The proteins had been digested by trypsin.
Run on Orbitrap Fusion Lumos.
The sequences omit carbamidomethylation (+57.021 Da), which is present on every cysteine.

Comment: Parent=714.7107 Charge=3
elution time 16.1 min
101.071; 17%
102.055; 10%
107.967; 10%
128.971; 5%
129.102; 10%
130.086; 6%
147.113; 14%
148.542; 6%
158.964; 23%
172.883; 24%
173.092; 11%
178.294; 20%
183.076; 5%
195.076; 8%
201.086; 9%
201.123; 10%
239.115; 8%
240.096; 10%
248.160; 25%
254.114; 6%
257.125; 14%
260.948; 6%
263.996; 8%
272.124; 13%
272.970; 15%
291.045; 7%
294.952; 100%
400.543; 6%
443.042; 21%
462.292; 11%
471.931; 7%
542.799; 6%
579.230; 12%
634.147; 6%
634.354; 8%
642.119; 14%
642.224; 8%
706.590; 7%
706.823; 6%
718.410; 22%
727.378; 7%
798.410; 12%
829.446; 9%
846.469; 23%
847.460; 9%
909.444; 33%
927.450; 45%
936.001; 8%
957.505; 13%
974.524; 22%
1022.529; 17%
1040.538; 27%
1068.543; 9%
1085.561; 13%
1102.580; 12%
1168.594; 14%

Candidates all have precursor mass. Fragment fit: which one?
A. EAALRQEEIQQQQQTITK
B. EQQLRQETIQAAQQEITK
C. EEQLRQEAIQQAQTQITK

Selected: A, EAALRQEEIQQQQQTITK.

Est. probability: 99%
Fragment ions: 927.450 is b8 | 909.444 is b8-18 | 1040.538 is b9 | 248.160 is y2 | 846.469 is y7 | 974.524 is y8 | 718.410 is y6 | 101.071 is immonium Q | 1022.529 is b9-18 | 257.125 is int. QQ | 147.113 is y1 | 1168.594 is b10 | 272.124 is b3 | 1085.561 is y9-17 | 957.505 is y8-17 | 1102.580 is y9 | 798.410 is b7 | 173.092 is a2 | 462.292 is y4 | 102.055 is a1 | 129.102 is y1-18 | 201.086 is b2 | 829.446 is y7-17 | 936.001 is y15^2+ | 254.114 is b3-18 | 130.086 is y1-17 | 183.076 is b2-18